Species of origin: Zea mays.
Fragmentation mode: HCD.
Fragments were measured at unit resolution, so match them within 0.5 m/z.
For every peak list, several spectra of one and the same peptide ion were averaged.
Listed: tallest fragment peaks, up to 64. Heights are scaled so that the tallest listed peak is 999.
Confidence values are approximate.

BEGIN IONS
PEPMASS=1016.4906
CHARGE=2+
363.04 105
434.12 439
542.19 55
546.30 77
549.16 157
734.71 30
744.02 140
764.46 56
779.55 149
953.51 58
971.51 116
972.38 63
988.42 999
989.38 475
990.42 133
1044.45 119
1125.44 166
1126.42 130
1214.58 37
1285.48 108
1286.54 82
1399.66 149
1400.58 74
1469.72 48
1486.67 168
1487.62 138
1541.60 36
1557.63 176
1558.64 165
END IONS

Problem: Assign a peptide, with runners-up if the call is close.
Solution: TFLIASNC(+57.02)HPQTIDVC(+57.02)R (prob. 99%)

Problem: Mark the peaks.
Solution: 434.12 -> y3; 546.30 -> b5; 549.16 -> y4; 734.71 -> y12-H2O^2+; 744.02 -> y12^2+; 779.55 -> y13^2+; 988.42 -> y8; 989.38 -> y8 isotope; 1044.45 -> b9; 1125.44 -> y9; 1126.42 -> y9 isotope; 1285.48 -> y10; 1286.54 -> y10 isotope; 1399.66 -> y11; 1400.58 -> y11 isotope; 1469.72 -> y12-NH3; 1486.67 -> y12; 1487.62 -> y12 isotope; 1557.63 -> y13; 1558.64 -> y13 isotope